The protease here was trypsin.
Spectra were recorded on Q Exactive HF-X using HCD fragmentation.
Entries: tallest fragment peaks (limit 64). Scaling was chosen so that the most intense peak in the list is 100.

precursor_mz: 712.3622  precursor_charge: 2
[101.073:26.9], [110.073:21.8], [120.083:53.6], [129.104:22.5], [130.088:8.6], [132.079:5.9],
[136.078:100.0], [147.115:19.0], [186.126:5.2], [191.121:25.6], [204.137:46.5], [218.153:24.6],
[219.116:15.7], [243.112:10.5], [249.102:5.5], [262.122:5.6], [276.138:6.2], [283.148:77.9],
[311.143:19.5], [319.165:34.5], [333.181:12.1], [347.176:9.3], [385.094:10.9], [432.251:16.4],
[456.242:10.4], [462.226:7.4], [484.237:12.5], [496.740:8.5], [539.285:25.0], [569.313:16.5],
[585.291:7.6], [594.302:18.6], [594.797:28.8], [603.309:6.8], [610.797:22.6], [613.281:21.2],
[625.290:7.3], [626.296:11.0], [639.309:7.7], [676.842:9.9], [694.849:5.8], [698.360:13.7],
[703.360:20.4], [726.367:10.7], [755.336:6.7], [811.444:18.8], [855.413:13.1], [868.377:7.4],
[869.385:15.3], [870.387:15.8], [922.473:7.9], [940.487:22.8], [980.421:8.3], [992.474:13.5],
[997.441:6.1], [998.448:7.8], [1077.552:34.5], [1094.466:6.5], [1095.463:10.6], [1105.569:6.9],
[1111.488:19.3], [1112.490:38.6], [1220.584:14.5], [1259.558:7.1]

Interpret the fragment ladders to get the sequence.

Precursor: m/z 712.3622; charge: 2+; neutral mass: 1422.710 Da.

y series, read from the C-terminus, beginning at water plus a proton (19.018):
y1 147.115: +128.097 = K
y2 204.137: +57.022 = G
y3 319.165: +115.028 = D
y4 432.251: +113.086 = L/I
y5 569.313: +137.062 = H
y6 698.360: +129.047 = E
y7 811.444: +113.084 = L/I
y8 940.487: +129.043 = E
y9 1077.552: +137.065 = H
Taking the last y ion from MH+ leaves 346.17 = an unread stretch

b ladder (N-terminus first), start = proton (1.007):
b2 219.116: +218.109 = a mass that would fit A + F
b3 347.176: +128.060 = Q
b4 484.237: +137.061 = H
b5 613.281: +129.044 = E
b6 726.367: +113.086 = L/I
b7 855.413: +129.046 = E
b8 992.474: +137.061 = H
b10 1220.584: +228.110 = a mass that would fit D + L/I, or E + V, or M + P
Last b -> MH+ - H2O (whole peptide): 185.12 = a mass that would fit G + K

These steps get as far as [218.109]QHELEHLDGK, leaving the gaps open. I and L are not distinguished.

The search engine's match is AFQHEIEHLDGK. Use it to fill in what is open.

218.109: AF, 218.106 by calculation
Its calculated mass is 1422.689 Da, and the precursor gives 1422.710.

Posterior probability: 0.99
Fragment assignments: [(147.115, "y1"), (204.137, "y2"), (319.165, "y3"), (432.251, "y4"), (569.313, "y5"), (698.360, "y6"), (811.444, "y7"), (940.487, "y8"), (1077.552, "y9"), (603.309, "y10++"), (676.842, "y11++"), (219.116, "b2"), (347.176, "b3"), (484.237, "b4"), (613.281, "b5"), (726.367, "b6"), (855.413, "b7"), (992.474, "b8"), (496.740, "b8++"), (1220.584, "b10"), (610.797, "b10++"), (639.309, "b11++"), (129.104, "y1-H2O"), (130.088, "y1-NH3"), (186.126, "y2-H2O"), (922.473, "y8-H2O"), (594.302, "y10-H2O++"), (594.797, "y10-NH3++"), (191.121, "a2"), (456.242, "a4"), (585.291, "a5"), (703.360, "precursor-H2O++"), (276.138, "internal FQ"), (101.073, "imm(Q)"), (110.073, "imm(H)"), (120.083, "imm(F)")]
Probable co-eluting peptide: YFNQNEYEDAK/2 at m/z 710.82, with y2 218.153, b2 311.143, y3 333.181, y4 462.226, y5 625.290, y7 868.377